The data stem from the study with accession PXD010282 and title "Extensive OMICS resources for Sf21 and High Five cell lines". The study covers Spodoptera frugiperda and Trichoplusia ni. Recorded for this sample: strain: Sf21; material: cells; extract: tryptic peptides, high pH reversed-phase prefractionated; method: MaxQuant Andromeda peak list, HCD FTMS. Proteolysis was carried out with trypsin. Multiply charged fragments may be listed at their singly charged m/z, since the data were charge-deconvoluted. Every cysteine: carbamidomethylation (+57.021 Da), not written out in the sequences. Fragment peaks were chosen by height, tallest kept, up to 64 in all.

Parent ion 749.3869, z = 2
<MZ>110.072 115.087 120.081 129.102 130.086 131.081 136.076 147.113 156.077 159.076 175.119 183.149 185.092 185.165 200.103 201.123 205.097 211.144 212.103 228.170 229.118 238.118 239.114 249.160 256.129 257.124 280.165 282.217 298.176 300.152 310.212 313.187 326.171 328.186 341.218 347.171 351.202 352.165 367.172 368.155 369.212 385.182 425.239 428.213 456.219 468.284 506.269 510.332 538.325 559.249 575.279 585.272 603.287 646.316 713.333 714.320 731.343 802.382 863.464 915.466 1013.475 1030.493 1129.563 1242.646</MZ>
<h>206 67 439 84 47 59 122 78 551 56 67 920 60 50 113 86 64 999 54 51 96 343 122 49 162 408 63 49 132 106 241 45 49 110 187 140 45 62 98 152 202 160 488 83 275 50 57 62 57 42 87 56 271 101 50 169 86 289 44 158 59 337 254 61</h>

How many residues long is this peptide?
Length: 14 residues.

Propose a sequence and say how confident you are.
1. ASPLVDLAQFAQTH: 0.99

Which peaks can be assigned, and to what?
110.072: immonium H
120.081: immonium F
131.081: a2
156.077: y1
159.076: b2
183.149: PL-CO internal
185.092: SP internal
200.103: AQ internal
201.123: DL-CO internal
211.144: PL internal
229.118: DL internal
238.118: b3-H2O
239.114: y2-H2O
256.129: b3
257.124: y2
280.165: SPL-H2O internal
298.176: SPL internal
310.212: PLV internal
313.187: LAQ internal
328.186: LVD internal
341.218: a4
347.171: AQF internal
351.202: b4-H2O
367.172: y3-H2O
368.155: y3-NH3
369.212: b4
385.182: y3
425.239: PLVD internal
428.213: DLAQ internal
456.219: y4
468.284: b5
538.325: PLVDL internal
585.272: y5-H2O
603.287: y5
713.333: y6-H2O
714.320: y6-NH3
731.343: y6
802.382: y7
915.466: y8
1013.475: y9-NH3
1030.493: y9
1129.563: y10
1242.646: y11

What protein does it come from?
Exportin-2 (LOC118277549, A0A9R0EWW2, Spodoptera frugiperda), residues 453 to 466; the same sequence is also encoded elsewhere (other genes: 1).

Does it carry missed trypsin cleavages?
The peptide contains none.

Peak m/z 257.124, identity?
It is y2 at m/z 257.124: the last 2 residues (TH), charge 1+.

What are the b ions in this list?
b2, b3, b4 and b5.